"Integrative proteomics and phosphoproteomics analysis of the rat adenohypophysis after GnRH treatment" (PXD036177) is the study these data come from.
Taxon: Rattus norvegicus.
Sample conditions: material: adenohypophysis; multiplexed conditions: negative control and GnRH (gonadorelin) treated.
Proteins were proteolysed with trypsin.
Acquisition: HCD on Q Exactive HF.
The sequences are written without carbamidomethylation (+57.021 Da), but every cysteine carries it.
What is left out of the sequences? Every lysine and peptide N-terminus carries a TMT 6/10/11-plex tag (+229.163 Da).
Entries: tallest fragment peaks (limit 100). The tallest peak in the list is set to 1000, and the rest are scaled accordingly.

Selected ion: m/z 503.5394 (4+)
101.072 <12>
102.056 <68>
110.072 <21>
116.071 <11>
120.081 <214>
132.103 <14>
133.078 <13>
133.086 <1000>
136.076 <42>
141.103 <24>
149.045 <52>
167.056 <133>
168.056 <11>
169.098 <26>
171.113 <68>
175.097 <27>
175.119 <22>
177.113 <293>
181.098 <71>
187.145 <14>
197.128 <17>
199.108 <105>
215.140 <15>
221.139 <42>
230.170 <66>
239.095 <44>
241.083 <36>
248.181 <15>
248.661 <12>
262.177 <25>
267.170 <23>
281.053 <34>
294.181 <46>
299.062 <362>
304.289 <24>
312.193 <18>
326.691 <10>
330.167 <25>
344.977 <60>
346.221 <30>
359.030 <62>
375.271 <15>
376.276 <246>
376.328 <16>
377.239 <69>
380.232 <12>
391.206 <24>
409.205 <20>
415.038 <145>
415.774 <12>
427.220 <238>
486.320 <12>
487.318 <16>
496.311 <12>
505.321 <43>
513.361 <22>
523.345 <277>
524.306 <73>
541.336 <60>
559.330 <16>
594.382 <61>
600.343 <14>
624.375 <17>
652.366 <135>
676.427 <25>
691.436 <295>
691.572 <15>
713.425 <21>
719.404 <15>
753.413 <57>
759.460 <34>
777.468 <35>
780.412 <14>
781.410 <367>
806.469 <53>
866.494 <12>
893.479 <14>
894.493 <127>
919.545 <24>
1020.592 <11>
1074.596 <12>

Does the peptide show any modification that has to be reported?
None to report.

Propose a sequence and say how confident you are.
FFQELPTLDPAFK 99%

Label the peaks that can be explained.
Imm-Q at 101.072, Imm-E at 102.056, Imm-F at 120.081, cleaved tag at 230.170, y2++ at 262.177, internal-LPT-H2O at 294.181, internal-LPT at 312.193, internal-TLD at 330.167, y4++ at 346.221, y1 at 376.276, b1 at 377.239, internal-PTLD at 427.220, a2 at 496.311, y2 at 523.345, b2 at 524.306, y8++ at 559.330, y3 at 594.382, a3 at 624.375, b3 at 652.366, y4 at 691.436, a4 at 753.413, b4 at 781.410, y5 at 806.469, a5 at 866.494, b5 at 894.493, y6 at 919.545, y7 at 1020.592

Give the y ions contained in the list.
y1, y2, y3, y4, y5, y6, y7 and y8.